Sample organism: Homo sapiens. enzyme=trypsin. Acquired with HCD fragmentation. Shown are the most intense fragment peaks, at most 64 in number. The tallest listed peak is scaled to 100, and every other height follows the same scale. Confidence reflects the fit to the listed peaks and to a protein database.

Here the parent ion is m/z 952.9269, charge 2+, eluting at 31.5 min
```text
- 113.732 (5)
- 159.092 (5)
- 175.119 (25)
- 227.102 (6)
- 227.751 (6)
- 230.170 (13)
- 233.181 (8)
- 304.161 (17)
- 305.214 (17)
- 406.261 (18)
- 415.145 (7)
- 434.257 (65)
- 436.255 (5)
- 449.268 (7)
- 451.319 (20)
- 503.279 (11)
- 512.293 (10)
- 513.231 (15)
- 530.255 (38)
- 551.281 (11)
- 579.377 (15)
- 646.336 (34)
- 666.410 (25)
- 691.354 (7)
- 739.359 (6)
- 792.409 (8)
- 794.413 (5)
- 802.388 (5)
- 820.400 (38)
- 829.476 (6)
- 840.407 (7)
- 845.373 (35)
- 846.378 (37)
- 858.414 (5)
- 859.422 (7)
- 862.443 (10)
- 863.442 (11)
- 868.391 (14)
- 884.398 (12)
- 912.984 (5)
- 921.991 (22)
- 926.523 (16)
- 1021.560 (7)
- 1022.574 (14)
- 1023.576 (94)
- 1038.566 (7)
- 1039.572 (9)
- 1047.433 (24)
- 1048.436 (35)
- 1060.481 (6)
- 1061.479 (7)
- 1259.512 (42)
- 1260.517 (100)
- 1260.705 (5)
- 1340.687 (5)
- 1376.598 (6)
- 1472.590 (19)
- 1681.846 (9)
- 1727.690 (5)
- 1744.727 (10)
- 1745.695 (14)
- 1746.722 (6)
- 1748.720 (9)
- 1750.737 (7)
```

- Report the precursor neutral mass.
  By the relation M = (m/z − 1.00728) × 2, M is 1903.839 Da.

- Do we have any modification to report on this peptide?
  Yes, this peptide carries a TMTpro tag on the N-terminus.

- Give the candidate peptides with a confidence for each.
  [+304.2071]-EPDPDSDWEPEER
Certainty: 0.99

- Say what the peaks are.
  159.092 (imm(W)); 175.119 (y1); 304.161 (y2); 305.214 (whole tag); 406.261 (a1); 415.145 (DPDS internal); 434.257 (b1); 513.231 (y4-NH3); 530.255 (y4); 646.336 (b3); 840.407 (b5-H2O); 845.373 (y6); 846.378 (y6 iso1); 858.414 (b5); 1047.433 (y8); 1060.481 (b7); 1061.479 (b7 iso1); 1259.512 (y10)

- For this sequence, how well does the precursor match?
  Error in ppm: -0.2 (calculated m/z 952.9271).

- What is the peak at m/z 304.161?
  It is y2 at m/z 304.161: the last 2 residues (ER), charge 1+.

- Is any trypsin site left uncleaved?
  The peptide contains none.

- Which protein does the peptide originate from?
  Neugrin (NGRN, Q9NPE2), residues 36 to 48.